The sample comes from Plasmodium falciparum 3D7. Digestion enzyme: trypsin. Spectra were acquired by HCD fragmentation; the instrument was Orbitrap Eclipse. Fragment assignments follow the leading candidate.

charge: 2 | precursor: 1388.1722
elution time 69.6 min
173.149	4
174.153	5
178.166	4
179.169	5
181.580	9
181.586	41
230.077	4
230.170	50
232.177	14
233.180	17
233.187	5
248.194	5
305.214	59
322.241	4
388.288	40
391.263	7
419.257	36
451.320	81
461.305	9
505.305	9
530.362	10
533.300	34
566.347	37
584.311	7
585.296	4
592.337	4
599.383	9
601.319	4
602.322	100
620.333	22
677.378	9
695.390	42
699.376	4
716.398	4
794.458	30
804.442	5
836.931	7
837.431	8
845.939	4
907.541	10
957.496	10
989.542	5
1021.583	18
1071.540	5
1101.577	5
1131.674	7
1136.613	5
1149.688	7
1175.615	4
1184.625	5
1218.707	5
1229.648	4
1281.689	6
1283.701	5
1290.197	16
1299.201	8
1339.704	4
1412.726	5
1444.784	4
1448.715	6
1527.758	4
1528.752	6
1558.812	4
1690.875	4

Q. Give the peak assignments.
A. y1 at 451.320 | y2 at 566.347 | y3 at 695.390 | y4 at 794.458 | y5 at 907.541 | y6 at 1021.583 | y7 at 1136.613 | b1 at 419.257 | b2 at 533.300 | b5 at 1229.648 | y3-H2O at 677.378 | y10-H3PO4 at 1448.715 | y12-H3PO4++ at 989.542 | b3-H3PO4 at 602.322 | b4-H3PO4 at 699.376 | b5-H3PO4 at 1131.674 | a1 at 391.263 | a2 at 505.305 | internal-ND at 230.077 | internal-PK[TMTpro] at 530.362 | cleaved tag at 305.214

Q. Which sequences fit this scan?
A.
* [TMTpro]-NNS[Phospho]PK[TMTpro]S[Phospho]ENDNIVEDK[TMTpro]	near certain, 99%

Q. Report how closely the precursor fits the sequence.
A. The calculated m/z is 1388.1746, so the error is -1.7 ppm.

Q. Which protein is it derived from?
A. Pinin/SDK/MemA domain-containing protein, putative (PF3D7_1314700, Q8IEG8), residues 317 to 331.

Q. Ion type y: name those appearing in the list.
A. y1, y2, y3, y4, y5, y6 and y7.